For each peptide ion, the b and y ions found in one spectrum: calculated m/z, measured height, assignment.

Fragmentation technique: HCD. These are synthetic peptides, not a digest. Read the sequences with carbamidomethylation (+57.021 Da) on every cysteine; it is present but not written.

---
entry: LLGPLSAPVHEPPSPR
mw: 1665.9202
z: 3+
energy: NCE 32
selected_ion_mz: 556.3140
m_z: [175.119, 227.175, 277.158, 284.197, 410.209, 456.257, 508.270, 543.788, 553.309, 587.304, 643.846, 682.352, 692.373, 720.883, 777.425, 819.411, 1015.532, 1086.569, 1173.601]
height: [105, 357, 66, 95, 128, 56, 305, 181, 559, 417, 198, 93, 173, 1000, 134, 96, 298, 39, 45]
assignment: ["y1+", "b2+", "y5++", "b3+", "y7++", "y4+", "y9++", "y10++", "y5+", "y11++", "y12++", "y6+", "y13++", "y14++", "y15++", "y7+", "y9+", "y10+", "y11+"]

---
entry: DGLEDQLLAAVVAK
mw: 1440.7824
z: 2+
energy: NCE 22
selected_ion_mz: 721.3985
m_z: [147.113, 173.056, 218.150, 286.140, 317.218, 415.182, 416.287, 456.797, 487.324, 514.311, 530.209, 558.361, 578.832, 635.374, 658.268, 663.885, 671.445, 771.352, 784.529, 884.436, 912.588, 955.473, 1026.510, 1027.615, 1125.579, 1156.657, 1224.647, 1269.741, 1295.684]
height: [112, 39, 350, 603, 562, 453, 356, 10, 396, 8, 229, 758, 161, 213, 241, 33, 1000, 413, 578, 244, 339, 161, 210, 847, 216, 684, 108, 4, 41]
assignment: ["y1+", "b2+", "y2+", "b3+", "y3+", "b4+", "y4+", "y9++", "y5+", "y10++", "b5+", "y6+", "y11++", "y12++", "b6+", "y13++", "y7+", "b7+", "y8+", "b8+", "y9+", "b9+", "b10+", "y10+", "b11+", "y11+", "b12+", "y12+", "b13+"]

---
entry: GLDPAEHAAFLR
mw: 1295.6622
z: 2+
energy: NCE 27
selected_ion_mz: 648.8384
m_z: [171.113, 175.119, 286.140, 288.203, 357.706, 383.193, 396.188, 422.227, 435.271, 454.230, 457.746, 506.272, 563.786, 577.346, 583.272, 620.328, 714.405, 720.331, 791.368, 843.447, 862.405, 914.484, 1011.537, 1126.564]
height: [75, 60, 64, 9, 26, 7, 6, 12, 17, 22, 25, 1000, 238, 68, 43, 38, 126, 28, 26, 62, 16, 33, 93, 24]
assignment: ["b2+", "y1+", "b3+", "y2+", "y6++", "b4+", "b8++", "y7++", "y3+", "b5+", "y8++", "y9++", "y10++", "y5+", "b6+", "y11++", "y6+", "b7+", "b8+", "y7+", "b9+", "y8+", "y9+", "y10+"]

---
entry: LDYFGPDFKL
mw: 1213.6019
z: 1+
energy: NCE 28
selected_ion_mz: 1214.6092
m_z: [229.118, 260.197, 392.182, 407.265, 522.292, 539.250, 596.271, 619.345, 676.366, 693.324, 808.351, 823.435, 955.420, 986.498, 1083.515, 1101.525]
height: [20, 129, 231, 269, 30, 92, 159, 663, 1000, 21, 343, 435, 295, 944, 192, 225]
assignment: ["b2+", "y2+", "b3+", "y3+", "y4+", "b4+", "b5+", "y5+", "y6+", "b6+", "b7+", "y7+", "b8+", "y8+", "b9+", "y9+"]

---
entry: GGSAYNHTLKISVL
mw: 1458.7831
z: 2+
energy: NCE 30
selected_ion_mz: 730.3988
m_z: [115.050, 132.102, 202.082, 231.170, 273.119, 318.202, 431.286, 436.183, 451.212, 455.790, 512.811, 515.259, 559.381, 571.801, 594.343, 615.317, 629.861, 664.852, 672.465, 673.377, 687.284, 701.888, 773.513, 788.332, 901.416, 910.572, 1024.615, 1029.511, 1142.595, 1187.678, 1229.627, 1328.696]
height: [30, 200, 318, 440, 298, 144, 69, 151, 29, 57, 64, 345, 262, 764, 180, 915, 107, 572, 112, 49, 356, 45, 176, 366, 1000, 184, 147, 513, 291, 82, 116, 59]
assignment: ["b2+", "y1+", "b3+", "y2+", "b4+", "y3+", "y4+", "b5+", "b9++", "y8++", "y9++", "b10++", "y5+", "b11++", "y10++", "b12++", "y11++", "b13++", "y6+", "y12++", "b7+", "y13++", "y7+", "b8+", "b9+", "y8+", "y9+", "b10+", "b11+", "y10+", "b12+", "b13+"]

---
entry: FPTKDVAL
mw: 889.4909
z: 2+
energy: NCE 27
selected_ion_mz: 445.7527
m_z: [132.102, 203.139, 245.128, 344.687, 346.176, 372.219, 380.205, 474.271, 545.329, 589.298, 646.377, 688.366, 743.430, 759.404]
height: [282, 119, 97, 18, 14, 1000, 90, 9, 36, 23, 271, 123, 326, 308]
assignment: ["y1+", "y2+", "b2+", "b6++", "b3+", "y7++", "b7++", "b4+", "y5+", "b5+", "y6+", "b6+", "y7+", "b7+"]

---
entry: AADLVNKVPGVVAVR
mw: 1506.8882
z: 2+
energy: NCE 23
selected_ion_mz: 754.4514
m_z: [143.081, 175.119, 258.108, 274.187, 345.224, 371.193, 444.293, 462.803, 470.261, 519.825, 569.359, 584.304, 600.383, 617.861, 625.901, 683.414, 697.436, 712.399, 718.933, 796.504, 811.467, 924.599, 1038.642, 1064.610, 1137.710, 1163.678, 1333.784]
height: [10, 62, 117, 11, 26, 229, 32, 9, 238, 64, 79, 75, 20, 12, 231, 116, 1000, 117, 21, 421, 493, 111, 317, 15, 75, 19, 21]
assignment: ["b2+", "y1+", "b3+", "y2+", "y3+", "b4+", "y4+", "y9++", "b5+", "y10++", "y11++", "b6+", "y6+", "b13++", "y12++", "y13++", "y7+", "b7+", "y14++", "y8+", "b8+", "y9+", "y10+", "b11+", "y11+", "b12+", "b14+"]

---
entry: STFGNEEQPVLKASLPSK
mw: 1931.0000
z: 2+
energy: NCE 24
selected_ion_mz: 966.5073
m_z: [147.113, 331.198, 444.282, 531.314, 602.351, 636.262, 730.446, 765.305, 770.422, 798.933, 801.412, 843.530, 872.467, 893.364, 1039.651, 1089.485, 1167.710, 1202.569, 1296.752, 1401.701, 1425.795, 1601.817]
height: [29, 1000, 103, 110, 197, 91, 137, 96, 77, 185, 24, 92, 349, 141, 566, 30, 171, 35, 131, 27, 34, 231]
assignment: ["y1+", "y3+", "y4+", "y5+", "y6+", "b6+", "y7+", "b7+", "y14++", "y15++", "b15++", "y8+", "y16++", "b8+", "y10+", "b10+", "y11+", "b11+", "y12+", "b13+", "y13+", "b15+"]

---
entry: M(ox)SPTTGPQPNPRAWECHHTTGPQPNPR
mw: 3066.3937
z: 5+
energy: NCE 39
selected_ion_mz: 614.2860
m_z: [175.119, 235.075, 242.137, 272.172, 332.127, 383.204, 386.215, 433.175, 483.267, 552.781, 591.244, 611.326, 680.990, 708.379, 751.356, 765.400, 826.393, 866.448, 913.901, 967.496, 1104.554, 1126.530]
height: [113, 159, 97, 214, 19, 6, 80, 15, 1000, 24, 45, 25, 9, 26, 50, 43, 11, 74, 17, 82, 30, 15]
assignment: ["y1+", "b2+", "y4++", "y2+", "b3+", "y7++", "y3+", "b4+", "y4+", "y10++", "b6+", "y5+", "y17+++", "y6+", "y19+++", "y7+", "y21+++", "y8+", "b16++", "y9+", "y10+", "y19++"]

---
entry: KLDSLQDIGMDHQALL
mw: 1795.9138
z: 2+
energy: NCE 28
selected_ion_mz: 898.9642
m_z: [132.102, 242.186, 245.186, 357.213, 444.282, 557.329, 581.341, 677.327, 685.388, 696.367, 741.356, 776.875, 778.375, 800.415, 827.408, 833.417, 834.917, 884.429, 913.499, 970.520, 997.514, 1101.561, 1112.541, 1216.588, 1240.599, 1353.647, 1440.715, 1555.742]
height: [9, 47, 24, 105, 26, 80, 73, 132, 63, 38, 599, 1000, 10, 169, 12, 698, 19, 152, 139, 17, 87, 33, 57, 70, 38, 77, 20, 12]
assignment: ["y1+", "b2+", "y2+", "b3+", "y4+", "b5+", "y5+", "b12++", "b6+", "y6+", "b13++", "b14++", "y14++", "b7+", "y7+", "b15++", "y15++", "y8+", "b8+", "b9+", "y9+", "b10+", "y10+", "b11+", "y11+", "b12+", "y13+", "y14+"]

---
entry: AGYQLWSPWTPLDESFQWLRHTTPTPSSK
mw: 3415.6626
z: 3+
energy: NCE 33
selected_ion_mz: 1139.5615
m_z: [129.066, 147.113, 234.145, 292.129, 321.177, 418.230, 420.188, 519.277, 533.272, 616.330, 717.378, 719.351, 806.383, 818.425, 951.479, 955.484, 1111.585, 1114.061, 1164.585, 1224.670, 1306.151, 1349.667, 1350.653, 1500.227, 1901.950]
height: [41, 78, 70, 831, 43, 714, 553, 79, 379, 526, 226, 224, 252, 120, 50, 159, 155, 180, 111, 131, 220, 147, 1000, 156, 71]
assignment: ["b2+", "y1+", "y2+", "b3+", "y3+", "y4+", "b4+", "y5+", "b5+", "y6+", "y7+", "b6+", "b7+", "y8+", "y16++", "y9+", "y10+", "y19++", "y20++", "y11+", "y22++", "y23++", "b22++", "b25++", "y16+"]